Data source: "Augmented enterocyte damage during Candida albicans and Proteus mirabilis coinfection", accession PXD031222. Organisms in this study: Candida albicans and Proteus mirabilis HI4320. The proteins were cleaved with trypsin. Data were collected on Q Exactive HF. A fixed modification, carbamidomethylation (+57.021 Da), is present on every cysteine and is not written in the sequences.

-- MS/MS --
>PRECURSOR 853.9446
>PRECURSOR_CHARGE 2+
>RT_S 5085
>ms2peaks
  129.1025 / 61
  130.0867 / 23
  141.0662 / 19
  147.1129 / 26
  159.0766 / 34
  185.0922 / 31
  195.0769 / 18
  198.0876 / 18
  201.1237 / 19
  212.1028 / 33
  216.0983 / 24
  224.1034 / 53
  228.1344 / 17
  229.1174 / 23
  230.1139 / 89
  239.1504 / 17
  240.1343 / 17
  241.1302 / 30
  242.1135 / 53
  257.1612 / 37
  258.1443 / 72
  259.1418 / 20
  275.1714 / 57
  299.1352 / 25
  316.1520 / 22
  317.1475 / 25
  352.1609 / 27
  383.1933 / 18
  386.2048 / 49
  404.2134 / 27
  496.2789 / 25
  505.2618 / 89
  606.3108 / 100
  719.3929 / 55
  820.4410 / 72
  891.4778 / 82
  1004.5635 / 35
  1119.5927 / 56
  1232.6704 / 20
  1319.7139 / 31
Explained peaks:
- y1 +K, 147.1129
- y2 +Q, 275.1714
- y3 +E, 404.2134
- y4 +T, 505.2618
- y5 +T, 606.3108
- y6 +L, 719.3929
- y7 +T, 820.4410
- y8 +A, 891.4778
- y9 +L, 1004.5635
- y10 +D, 1119.5927
- y11 +L, 1232.6704
- y12 +S, 1319.7139
- b2 +GT, 159.0766
- y1-H2O, 129.1025
- y1-NH3, 130.0867
- y2-H2O, 257.1612
- y2-NH3, 258.1443
- y3-H2O, 386.2048
- b2-H2O, 141.0662
- b3-H2O, 242.1135
- internal QS-H2O, 198.0876
- internal SL, 201.1237
- internal TQ-H2O, 212.1028
- internal QS, 216.0983
- internal LD, 229.1174
- internal TQ, 230.1139
- internal TQS-H2O, 299.1352
- internal SLD, 316.1520
- internal TQS, 317.1475
First choice: GTTQSLDLATLTTEQK
Confidence: secure
PTMs: none; Molecular formula: C71H123N19O29; Calculated monoisotopic mass: 1705.8734 Da; Precursor mass error: +0.7 ppm; Matched intensity: 82%; Cleavages seen: 13 of 15; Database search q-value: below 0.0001; Protein: Leucine--tRNA ligase (leuS, B4EV14); Species: Proteus mirabilis; Order not fixed by the main ion series: G1-T2, T3-Q4